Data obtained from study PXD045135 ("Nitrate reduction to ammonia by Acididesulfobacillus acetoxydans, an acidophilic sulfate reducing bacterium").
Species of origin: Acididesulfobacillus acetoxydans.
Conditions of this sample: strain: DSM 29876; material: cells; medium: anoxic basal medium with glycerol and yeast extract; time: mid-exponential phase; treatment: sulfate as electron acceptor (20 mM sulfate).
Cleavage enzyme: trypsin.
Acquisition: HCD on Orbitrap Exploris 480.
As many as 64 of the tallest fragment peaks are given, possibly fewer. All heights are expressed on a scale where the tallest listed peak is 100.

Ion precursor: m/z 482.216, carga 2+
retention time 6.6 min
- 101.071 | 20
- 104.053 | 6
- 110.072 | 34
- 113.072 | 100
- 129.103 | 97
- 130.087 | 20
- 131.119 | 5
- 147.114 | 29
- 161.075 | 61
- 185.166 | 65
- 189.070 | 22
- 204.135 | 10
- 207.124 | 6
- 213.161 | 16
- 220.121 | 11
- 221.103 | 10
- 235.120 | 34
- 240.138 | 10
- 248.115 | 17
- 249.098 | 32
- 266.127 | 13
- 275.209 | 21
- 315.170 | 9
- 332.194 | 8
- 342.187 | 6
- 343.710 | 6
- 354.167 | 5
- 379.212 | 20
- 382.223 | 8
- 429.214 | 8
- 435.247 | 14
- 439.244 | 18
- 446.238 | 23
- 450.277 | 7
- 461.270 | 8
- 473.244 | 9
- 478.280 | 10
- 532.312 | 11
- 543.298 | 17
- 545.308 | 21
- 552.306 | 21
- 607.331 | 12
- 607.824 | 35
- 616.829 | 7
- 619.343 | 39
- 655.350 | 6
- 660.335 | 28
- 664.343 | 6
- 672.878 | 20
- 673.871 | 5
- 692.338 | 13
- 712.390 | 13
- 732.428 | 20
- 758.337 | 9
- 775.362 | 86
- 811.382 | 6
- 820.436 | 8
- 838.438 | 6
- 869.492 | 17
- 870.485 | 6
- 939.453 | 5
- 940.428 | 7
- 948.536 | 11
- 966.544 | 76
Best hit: GMDDVNQGK - 0.99
Monoisotopic mass: 962.4127 Da
Intensity explained: 35%
Bond coverage: 7 of 8
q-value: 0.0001
Protein: Heme-binding protein A (DEACI_0294, A0A8S0W1P5)
Position in protein: 170-178
Observed mass: 962.417 Da
Fragment assignments: {"101.071": "imm. Q", "104.053": "imm. M", "129.103": "y1-H2O", "130.087": "y1-NH3", "147.114": "y1", "161.075": "a2", "189.070": "b2", "204.135": "y2", "315.170": "y3-NH3", "332.194": "y3", "429.214": "y4-NH3", "446.238": "y4", "545.308": "y5", "660.335": "y6", "758.337": "y7-NH3", "775.362": "y7"}
Apparently also in the isolation window: VLQHPHISAGEKK [z=3] - b2 213.161, y2 275.209, b4 478.280, y5 532.312, y6 619.343, b6 712.390, y7 732.428, y8 869.492, y9 966.544